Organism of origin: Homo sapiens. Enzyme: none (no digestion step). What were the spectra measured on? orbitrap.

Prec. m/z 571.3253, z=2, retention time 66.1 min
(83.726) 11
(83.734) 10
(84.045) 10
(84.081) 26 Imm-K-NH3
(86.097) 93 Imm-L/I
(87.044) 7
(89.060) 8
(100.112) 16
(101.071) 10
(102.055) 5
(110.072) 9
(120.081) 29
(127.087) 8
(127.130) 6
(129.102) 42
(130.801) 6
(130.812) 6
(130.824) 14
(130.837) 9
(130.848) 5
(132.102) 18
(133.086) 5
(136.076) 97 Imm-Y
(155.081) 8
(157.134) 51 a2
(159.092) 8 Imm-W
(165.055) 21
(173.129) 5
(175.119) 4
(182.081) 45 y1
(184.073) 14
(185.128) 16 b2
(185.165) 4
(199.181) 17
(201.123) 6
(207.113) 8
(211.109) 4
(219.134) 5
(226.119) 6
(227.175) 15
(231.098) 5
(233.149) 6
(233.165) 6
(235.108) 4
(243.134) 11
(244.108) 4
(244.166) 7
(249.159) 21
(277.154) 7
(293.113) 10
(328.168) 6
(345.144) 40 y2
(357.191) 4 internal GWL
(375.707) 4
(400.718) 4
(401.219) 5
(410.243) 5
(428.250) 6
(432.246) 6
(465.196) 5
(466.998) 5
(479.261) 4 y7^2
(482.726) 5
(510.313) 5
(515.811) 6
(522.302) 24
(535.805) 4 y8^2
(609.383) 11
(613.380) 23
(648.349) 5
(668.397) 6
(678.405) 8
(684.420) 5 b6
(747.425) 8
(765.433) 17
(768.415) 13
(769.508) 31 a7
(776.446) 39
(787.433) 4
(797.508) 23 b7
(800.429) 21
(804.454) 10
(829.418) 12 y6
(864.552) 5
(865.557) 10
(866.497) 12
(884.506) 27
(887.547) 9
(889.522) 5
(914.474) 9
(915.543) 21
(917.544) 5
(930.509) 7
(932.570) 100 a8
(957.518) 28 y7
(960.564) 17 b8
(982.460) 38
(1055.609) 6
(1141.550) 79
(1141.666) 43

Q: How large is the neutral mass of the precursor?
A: Multiplying (m/z − 1.00728) by 2 gives a neutral mass of 1140.636 Da.

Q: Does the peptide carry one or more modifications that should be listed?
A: No, there is none to report.

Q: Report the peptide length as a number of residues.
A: 9 residues long.

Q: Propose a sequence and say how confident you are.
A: ALKKGWLYY (99%)

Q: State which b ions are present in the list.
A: b2, b6, b7 and b8.

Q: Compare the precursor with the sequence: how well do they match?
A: From the calculated m/z, 571.3239, an error of +2.5 ppm follows.